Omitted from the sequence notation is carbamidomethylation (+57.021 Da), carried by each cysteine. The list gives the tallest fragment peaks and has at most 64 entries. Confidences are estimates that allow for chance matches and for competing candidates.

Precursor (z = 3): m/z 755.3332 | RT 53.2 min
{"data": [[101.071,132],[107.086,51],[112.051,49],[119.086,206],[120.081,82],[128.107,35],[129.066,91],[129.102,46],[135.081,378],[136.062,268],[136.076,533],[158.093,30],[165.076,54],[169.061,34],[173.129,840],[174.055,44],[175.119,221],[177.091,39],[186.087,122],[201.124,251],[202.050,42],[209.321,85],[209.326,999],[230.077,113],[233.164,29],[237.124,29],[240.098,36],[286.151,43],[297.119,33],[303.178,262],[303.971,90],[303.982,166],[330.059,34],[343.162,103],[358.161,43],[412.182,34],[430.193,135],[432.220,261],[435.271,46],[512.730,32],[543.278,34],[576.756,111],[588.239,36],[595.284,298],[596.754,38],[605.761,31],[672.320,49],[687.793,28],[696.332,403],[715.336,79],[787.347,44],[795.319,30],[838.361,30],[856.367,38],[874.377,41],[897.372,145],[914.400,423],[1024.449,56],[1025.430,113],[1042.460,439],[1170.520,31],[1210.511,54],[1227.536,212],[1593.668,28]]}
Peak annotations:
imm Q	101.071
imm Y	136.076
y1-NH3+	158.093
a2+	173.129
y1+	175.119
GQ internal	186.087
b2+	201.124
ND internal	230.077
y2-NH3+	286.151
y2+	303.178
NDL internal	343.162
DLE internal	358.161
b4-H2O+	412.182
b4+	430.193
y3+	432.220
y7-H2O++	512.730
b5+	543.278
y8-H2O++	576.756
y4+	595.284
y9-NH3++	605.761
b6+	672.320
y5+	696.332
b7+	787.347
b8-H2O+	856.367
b8+	874.377
y6-NH3+	897.372
y6+	914.400
y7-H2O+	1024.449
y7-NH3+	1025.430
y7+	1042.460
y8+	1170.520
y9-NH3+	1210.511
y9+	1227.536
Putative peptide: TVNDLEDSYGQQW[Dioxidation]TYEQR
Reliability: high, 90%
Close rivals: none close
Mods: dioxidation on W13 | Theoretical neutral mass: 2262.9665 Da | Precursor error: +5.0 ppm | Explained intensity: 64% | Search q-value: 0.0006 | Protein: Sodium/potassium-transporting ATPase subunit alpha-3 (Atp1a3, Q6PIC6) | Protein's organism: Mus musculus

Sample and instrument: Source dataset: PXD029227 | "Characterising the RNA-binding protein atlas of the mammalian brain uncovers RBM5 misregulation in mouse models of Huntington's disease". Origin (species): Mus musculus. Recorded for this sample: material: brain hemisphere dissociated cells; genotype: wild type (R6/2 littermate); treatment: not cross-linked; extract: oligo(dT) pull-down of RNA-bound peptides; method: Q Exactive HF, C18 nanoLC, DDA. Proteins were digested with trypsin. Note that fragmentation was by HCD.